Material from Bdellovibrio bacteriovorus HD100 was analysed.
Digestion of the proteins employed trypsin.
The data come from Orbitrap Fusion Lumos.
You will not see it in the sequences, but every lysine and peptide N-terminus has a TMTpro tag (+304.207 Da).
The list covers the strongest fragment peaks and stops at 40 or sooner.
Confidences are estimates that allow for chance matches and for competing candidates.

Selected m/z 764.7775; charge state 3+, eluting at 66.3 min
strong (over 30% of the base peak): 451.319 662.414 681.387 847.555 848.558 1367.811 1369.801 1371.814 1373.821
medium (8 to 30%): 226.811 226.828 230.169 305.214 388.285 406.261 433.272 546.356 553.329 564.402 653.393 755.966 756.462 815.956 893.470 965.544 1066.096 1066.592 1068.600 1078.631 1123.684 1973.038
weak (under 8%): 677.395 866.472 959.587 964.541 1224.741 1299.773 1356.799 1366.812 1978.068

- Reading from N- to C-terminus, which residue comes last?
  Lysine (K).

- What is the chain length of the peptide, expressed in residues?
  Its length is 12 residues.

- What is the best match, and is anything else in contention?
  QLMTDFTGKPNK
Confidence: very strong

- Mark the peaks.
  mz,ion
451.319,y1 +K
662.414,y3 +PN
433.272,b1 +Q
546.356,b2 +L
677.395,b3 +M
893.470,b5 +TD
815.956,b9(2+)
305.214,whole tag

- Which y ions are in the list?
  y1 and y3.

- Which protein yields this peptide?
  S1/P1 Nuclease (Bd0441, Q6MQM4), residues 97 to 108.

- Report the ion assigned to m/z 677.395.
  At m/z 677.395 the ion is b3, which denotes the first 3 residues (QLM), charge 1+.